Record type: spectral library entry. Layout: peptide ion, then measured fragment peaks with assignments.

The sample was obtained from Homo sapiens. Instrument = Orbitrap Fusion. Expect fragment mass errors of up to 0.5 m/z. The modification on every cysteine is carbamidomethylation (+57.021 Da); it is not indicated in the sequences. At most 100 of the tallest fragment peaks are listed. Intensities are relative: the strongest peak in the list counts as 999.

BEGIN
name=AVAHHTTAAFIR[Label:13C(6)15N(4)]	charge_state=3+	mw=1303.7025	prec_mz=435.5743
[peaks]
    120.09 263 (immonium F)
    122.15 77
    129.11 226
    130.10 189
    131.13 87
    136.14 191
    137.12 408
    143.13 999 (a2)
    144.12 132
    155.14 161
    157.10 117
    159.03 165
    166.05 262
    167.09 135
    171.05 267 (b2)
    173.13 94
    175.12 114
    181.10 249
    185.12 733 (y1)
    187.10 141
    192.10 177
    193.03 85
    195.06 94
    199.19 188
    209.09 580
    211.14 114
    213.25 92
    219.11 107
    220.14 94
    221.10 108
    223.18 82
    233.18 103
    237.16 217
    239.11 158
    244.14 92
    251.13 138
    252.16 74
    258.14 139
    263.14 80
    265.85 77
    268.19 83
    269.22 76
    275.08 181
    280.15 171 (y2-H2O)
    282.13 83
    290.12 85
    296.28 93
    298.19 120 (y2)
    308.10 85
    309.14 73
    310.23 73
    314.22 82
    328.20 240
    329.20 102
    346.13 157
    350.33 139
    351.18 91
    360.15 76 (b7++)
    364.22 121
    379.18 84 (b4)
    380.21 108
    391.24 86
    404.21 149
    427.23 118 (y3-H2O)
    428.21 87
    445.27 241 (y3)
    446.24 129
    454.90 430 (y8-H2O++)
    463.49 131
    464.29 88
    481.58 138
    482.25 112
    488.39 80
    490.54 76
    491.20 73
    512.41 75
    513.29 93
    515.17 140
    516.26 346 (y4 or b5)
    517.26 151
    518.22 89
    523.34 101
    550.45 102
    587.33 320 (y5)
    588.29 109 (y5 M+1)
    643.34 106
    670.37 72 (y6-H2O)
    688.42 310 (y6)
    689.35 98 (y6 M+1)
    742.38 122
    745.37 79
    771.35 113
    789.42 570 (y7 or b8)
    790.41 206
    799.41 160
    843.35 281
    844.37 97
    908.46 188
    926.47 484 (y8)
    927.40 205 (y8 M+1)
END
How sure: firm, 99%